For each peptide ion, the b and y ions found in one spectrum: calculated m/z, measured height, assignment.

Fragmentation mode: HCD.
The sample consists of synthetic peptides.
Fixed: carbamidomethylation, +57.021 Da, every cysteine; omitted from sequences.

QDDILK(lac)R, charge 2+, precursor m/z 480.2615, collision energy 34
	175.119: 473 <y1>
	244.093: 48 <b2>
	301.205: 17 <y4++>
	359.120: 38 <b3>
	375.235: 496 <y2>
	416.232: 10 <y6++>
	472.204: 7 <b4>
	488.319: 999 <y3>
	601.403: 255 <y4>
	716.430: 371 <y5>
	831.457: 181 <y6>

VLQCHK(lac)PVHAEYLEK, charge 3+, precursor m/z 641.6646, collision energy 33
	147.113: 689 <y1>
	213.160: 378 <b2>
	276.155: 383 <y2>
	341.218: 141 <b3>
	389.239: 151 <y3>
	445.224: 409 <y7++>
	543.285: 171 <y9++>
	552.303: 245 <y4>
	643.343: 212 <y10++>
	681.345: 192 <y5>
	711.872: 316 <y11++>
	752.383: 664 <y6>
	767.877: 128 <b12++>
	889.441: 611 <y7>
	988.510: 69 <y8>
	1085.563: 999 <y9>
	1285.679: 112 <y10>
	1422.738: 55 <y11>

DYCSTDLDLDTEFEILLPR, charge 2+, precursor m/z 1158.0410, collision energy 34
	175.119: 694 <y1>
	272.172: 999 <y2>
	279.098: 356 <b2>
	385.256: 454 <y3>
	439.128: 335 <b3>
	498.340: 401 <y4>
	611.424: 324 <y5>
	740.466: 113 <y6>
	742.235: 73 <b6>
	887.535: 377 <y7>
	1016.578: 157 <y8>
	1117.625: 676 <y9>
	1232.652: 675 <y10>
	1345.736: 720 <y11>
	1460.763: 638 <y12>
	1573.847: 264 <y13>
	1688.874: 325 <y14>
	1789.922: 123 <y15>

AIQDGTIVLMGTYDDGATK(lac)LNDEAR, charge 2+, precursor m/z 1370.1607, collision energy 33
	175.119: 285 <y1>
	185.128: 128 <b2>
	246.156: 307 <y2>
	313.187: 129 <b3>
	375.199: 485 <y3>
	428.214: 125 <b4>
	490.226: 106 <y4>
	586.283: 200 <b6>
	604.269: 310 <y5>
	699.367: 160 <b7>
	717.353: 278 <y6>
	798.436: 180 <b8>
	917.469: 211 <y7>
	1018.516: 189 <y8>
	1146.575: 999 <y10>
	1261.602: 426 <y11>
	1376.629: 268 <y12>
	1539.692: 251 <y13>
	1640.740: 186 <y14>
	1697.761: 802 <y15>
	1828.802: 366 <y16>
	1941.886: 302 <y17>

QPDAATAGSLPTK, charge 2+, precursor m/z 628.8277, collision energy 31
	147.113: 832 <y1>
	226.119: 96 <b2>
	248.160: 86 <y2>
	341.146: 13 <b3>
	345.213: 999 <y3>
	412.183: 42 <b4>
	458.297: 138 <y4>
	545.329: 45 <y5>
	564.798: 27 <y12++>
	602.351: 399 <y6>
	673.388: 305 <y7>
	774.436: 463 <y8>
	845.473: 271 <y9>
	1031.537: 168 <y11>
	1110.543: 15 <b12>
	1128.589: 71 <y12>

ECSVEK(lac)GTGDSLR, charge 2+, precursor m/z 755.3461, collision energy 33
	175.119: 218 <y1>
	288.203: 29 <y2>
	375.235: 264 <y3>
	490.262: 43 <y4>
	547.283: 275 <y5>
	648.331: 147 <y6>
	705.353: 999 <y7>
	905.469: 629 <y8>
	1034.511: 775 <y9>
	1133.580: 209 <y10>
	1220.612: 467 <y11>

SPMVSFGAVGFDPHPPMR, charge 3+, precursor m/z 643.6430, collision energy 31
	175.119: 288 <y1>
	185.092: 314 <b2>
	250.636: 19 <y4++>
	306.159: 15 <y2>
	316.133: 346 <b3>
	319.166: 104 <y5++>
	367.692: 138 <y6++>
	403.212: 88 <y3>
	415.201: 184 <b4>
	498.740: 6 <y8++>
	500.265: 999 <y4>
	502.233: 25 <b5>
	576.785: 80 <y10++>
	612.303: 24 <y11++>
	637.324: 28 <y5>
	640.814: 7 <y12++>
	714.348: 31 <y13++>
	715.332: 29 <b14++>
	734.377: 612 <y6>
	757.864: 48 <y14++>
	777.360: 15 <b8>
	807.398: 28 <y15++>
	849.404: 47 <y7>
	872.919: 25 <y16++>
	876.428: 12 <b9>
	996.472: 46 <y8>
	1053.493: 163 <y9>
	1152.562: 64 <y10>
	1280.620: 28 <y12>
	1427.689: 34 <y13>